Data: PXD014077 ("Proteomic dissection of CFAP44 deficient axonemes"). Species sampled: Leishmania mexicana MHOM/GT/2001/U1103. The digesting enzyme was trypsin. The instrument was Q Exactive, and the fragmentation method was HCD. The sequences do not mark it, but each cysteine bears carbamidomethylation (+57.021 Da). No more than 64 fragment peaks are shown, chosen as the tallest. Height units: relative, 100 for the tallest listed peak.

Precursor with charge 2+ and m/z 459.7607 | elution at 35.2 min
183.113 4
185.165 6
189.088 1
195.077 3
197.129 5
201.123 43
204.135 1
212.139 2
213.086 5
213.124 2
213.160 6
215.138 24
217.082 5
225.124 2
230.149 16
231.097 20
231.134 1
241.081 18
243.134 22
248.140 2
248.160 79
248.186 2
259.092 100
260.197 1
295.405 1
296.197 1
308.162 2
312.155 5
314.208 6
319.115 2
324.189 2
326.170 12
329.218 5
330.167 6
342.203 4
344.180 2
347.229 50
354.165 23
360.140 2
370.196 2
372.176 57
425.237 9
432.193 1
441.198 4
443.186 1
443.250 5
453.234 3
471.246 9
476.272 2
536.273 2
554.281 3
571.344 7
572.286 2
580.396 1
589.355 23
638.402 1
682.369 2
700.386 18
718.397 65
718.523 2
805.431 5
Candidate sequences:
- SLEEIVTK (prob. 60%)
Observed mass: 917.507 Da
Assignments: internal EE 259.092, y2 248.160, y6 718.397, internal LEE 372.176, y3 347.229, b2 201.123, internal LE-28 215.138, internal LEE-18 354.165, y5 589.355, internal LE 243.134, internal EE-28 231.097, y6-18 700.386, internal EE-18 241.081, y2-18 230.149, internal EEIV 471.246, y5-18 571.344, internal IV 213.160, internal IV-28 185.165, b3 330.167, internal IVT 314.208, y3-18 329.218, b3-18 312.155, internal EIVT 443.250, b4-18 441.198, internal EIV 342.203, b2-18 183.113, b5-18 554.281, internal LE-18 225.124, b5 572.286, internal EIV-18 324.189, y2-17 231.134, internal IVT-18 296.197